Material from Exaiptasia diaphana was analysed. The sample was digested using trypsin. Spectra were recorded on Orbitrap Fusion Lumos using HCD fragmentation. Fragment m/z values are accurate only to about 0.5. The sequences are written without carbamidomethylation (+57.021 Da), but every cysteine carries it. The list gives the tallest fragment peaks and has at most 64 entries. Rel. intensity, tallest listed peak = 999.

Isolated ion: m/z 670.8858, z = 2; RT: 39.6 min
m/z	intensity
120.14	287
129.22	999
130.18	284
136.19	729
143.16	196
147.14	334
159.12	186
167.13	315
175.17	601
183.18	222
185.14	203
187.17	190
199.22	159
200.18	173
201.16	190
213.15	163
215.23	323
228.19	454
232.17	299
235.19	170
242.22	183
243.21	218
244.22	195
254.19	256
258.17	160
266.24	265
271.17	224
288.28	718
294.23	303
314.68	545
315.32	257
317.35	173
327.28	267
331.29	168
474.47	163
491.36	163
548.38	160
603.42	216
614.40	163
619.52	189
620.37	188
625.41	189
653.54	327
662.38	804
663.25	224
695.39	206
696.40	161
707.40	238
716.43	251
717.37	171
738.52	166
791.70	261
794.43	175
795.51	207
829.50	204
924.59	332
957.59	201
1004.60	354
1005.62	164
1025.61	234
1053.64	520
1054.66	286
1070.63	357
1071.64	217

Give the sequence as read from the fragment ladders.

The neutral mass calculated from the precursor m/z 670.8858 and charge 2+ is 1339.757 Da.

y ions: C-terminus first, starting mass water plus a proton (19.018):
y1 175.17: +156.15 = R
y2 288.28: +113.11 = L/I
y? 603.42: +315.14 = possibly E + W
y? 716.43: +113.01 = L/I
y? 829.50: +113.07 = L/I
y? 957.59: +128.09 = K/Q
y? 1070.63: +113.04 = L/I
Intact peptide (MH+) less the final y ion: 270.13 = possibly N + R

b ions in order from the N-terminus, measured from a proton (1.007):
b2 271.17: +270.16 = possibly N + R
b? 625.41: +354.24 = a gap, not read here
b? 738.52: +113.11 = L/I
b? 795.51: +56.99 = G
b? 924.59: +129.08 = E
b? 1053.64: +129.05 = E
Last b -> MH+ - H2O (whole peptide): 269.11 = possibly L/I + R

Partial sequence: <gap 270.16>L(K/Q)LLGEELR. I and L are not distinguished.

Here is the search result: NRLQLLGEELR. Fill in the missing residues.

270.16 = NR (calculated 270.144)
Whole peptide: calculated 1339.757 Da, measured 1339.757.

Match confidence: very strong
Peak labels:
* 175.17 = y1
* 243.21 = a2
* 254.19 = b2-NH3
* 271.17 = b2
* 288.28 = y2
* 603.42 = y5
* 625.41 = b5
* 716.43 = y6
* 738.52 = b6
* 795.51 = b7
* 829.50 = y7
* 924.59 = b8
* 957.59 = y8
* 1025.61 = a9
* 1053.64 = b9
* 1054.66 = b9 M+1
* 1070.63 = y9
* 1071.64 = y9 M+1